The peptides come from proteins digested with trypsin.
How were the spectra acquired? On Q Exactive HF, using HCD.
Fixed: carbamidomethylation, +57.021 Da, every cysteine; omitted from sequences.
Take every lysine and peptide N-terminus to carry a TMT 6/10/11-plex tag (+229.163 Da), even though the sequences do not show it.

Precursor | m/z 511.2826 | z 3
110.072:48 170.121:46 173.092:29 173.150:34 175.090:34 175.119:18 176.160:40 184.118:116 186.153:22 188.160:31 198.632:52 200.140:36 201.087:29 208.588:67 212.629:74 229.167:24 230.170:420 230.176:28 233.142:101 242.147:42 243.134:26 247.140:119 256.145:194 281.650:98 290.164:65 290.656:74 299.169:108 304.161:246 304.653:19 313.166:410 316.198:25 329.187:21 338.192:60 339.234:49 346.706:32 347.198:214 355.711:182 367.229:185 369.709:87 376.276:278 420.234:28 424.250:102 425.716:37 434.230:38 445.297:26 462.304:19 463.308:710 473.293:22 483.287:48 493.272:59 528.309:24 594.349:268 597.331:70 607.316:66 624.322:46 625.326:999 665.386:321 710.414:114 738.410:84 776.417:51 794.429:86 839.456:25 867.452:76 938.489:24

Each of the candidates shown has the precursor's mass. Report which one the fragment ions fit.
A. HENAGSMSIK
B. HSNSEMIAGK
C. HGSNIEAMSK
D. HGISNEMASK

C

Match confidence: confident, 99%
Fragment assignments:
H immonium	110.07
internal-EA-28	173.09
b1^2+	184.12
internal-EA	201.09
b2^2+	212.63
cleaved tag	230.17
internal-IE	243.13
b3-18^2+	247.14
b3^2+	256.15
b4-18^2+	304.16
b4-17^2+	304.65
b4^2+	313.17
a1	339.23
b1	367.23
b5^2+	369.71
y1	376.28
b2	424.25
b6-17^2+	425.72
b6^2+	434.23
y2-18	445.30
y2	463.31
a3	483.29
b3-18	493.27
y3	594.35
a4	597.33
b4-18	607.32
b4	625.33
y4	665.39
a5	710.41
b5	738.41
y5-18	776.42
y5	794.43
a6	839.46
b6	867.45
b7	938.49